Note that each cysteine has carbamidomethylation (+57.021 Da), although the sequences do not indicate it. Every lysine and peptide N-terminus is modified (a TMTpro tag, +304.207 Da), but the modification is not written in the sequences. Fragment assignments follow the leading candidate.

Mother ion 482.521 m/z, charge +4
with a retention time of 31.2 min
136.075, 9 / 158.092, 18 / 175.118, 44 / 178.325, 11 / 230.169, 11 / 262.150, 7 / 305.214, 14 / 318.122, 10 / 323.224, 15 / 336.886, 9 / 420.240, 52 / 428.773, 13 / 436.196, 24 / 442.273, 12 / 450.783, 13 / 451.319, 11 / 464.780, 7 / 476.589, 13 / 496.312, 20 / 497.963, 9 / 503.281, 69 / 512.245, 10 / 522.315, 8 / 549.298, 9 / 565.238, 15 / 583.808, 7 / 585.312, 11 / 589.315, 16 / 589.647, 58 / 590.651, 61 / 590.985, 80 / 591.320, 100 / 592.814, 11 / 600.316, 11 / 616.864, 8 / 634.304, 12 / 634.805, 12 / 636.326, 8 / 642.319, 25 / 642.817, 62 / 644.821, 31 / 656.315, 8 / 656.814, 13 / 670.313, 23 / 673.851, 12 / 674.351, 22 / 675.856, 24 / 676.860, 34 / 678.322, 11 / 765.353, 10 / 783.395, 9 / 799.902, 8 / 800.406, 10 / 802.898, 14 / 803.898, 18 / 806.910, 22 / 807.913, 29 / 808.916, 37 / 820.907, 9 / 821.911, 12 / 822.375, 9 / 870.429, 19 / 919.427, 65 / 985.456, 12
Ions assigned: 503.281 is y10+++; 919.427 is y8; 420.240 is b1; 175.118 is y1; 436.196 is y3; 496.312 is b3-NH3++; 158.092 is y1-NH3; 565.238 is y4; 305.214 is intact tag; 678.322 is y5; 318.122 is y2-NH3; 765.353 is y6; 336.886 is b3+++; 822.375 is y7; 497.963 is b8+++; 616.864 is b6-NH3++
Proposed peptide: DKRPGSLETCR - 99%
Share of listed intensity explained: 28%
Bonds covered: 8 of 10
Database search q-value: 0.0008
Protein's organism: Homo sapiens
Observed mass: 1926.055 Da
Order not fixed by the main ion series: K2-R3, T9-C10
Probable co-eluting peptide: RDSLGTYSSR, 3+, precursor 482.59. Ions: 262.150 is y2; 512.245 is y4; 670.313 is y6; 783.395 is y7; 870.429 is y8; 985.456 is y9

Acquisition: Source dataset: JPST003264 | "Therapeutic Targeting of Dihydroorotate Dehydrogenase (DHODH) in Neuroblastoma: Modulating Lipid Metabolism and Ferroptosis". Derived from Homo sapiens. The sample: strain: SK-N-BE(2)C; material: cells; medium: DMEM with 10% fetal bovine serum; mixed conditions: Regorafenib vs DMSO vehicle, DHODH shRNA knockdown vs LacZ control; fraction: fraction 7. The protein sample was treated with trypsin for digestion. These are HCD spectra acquired on Orbitrap Fusion Lumos.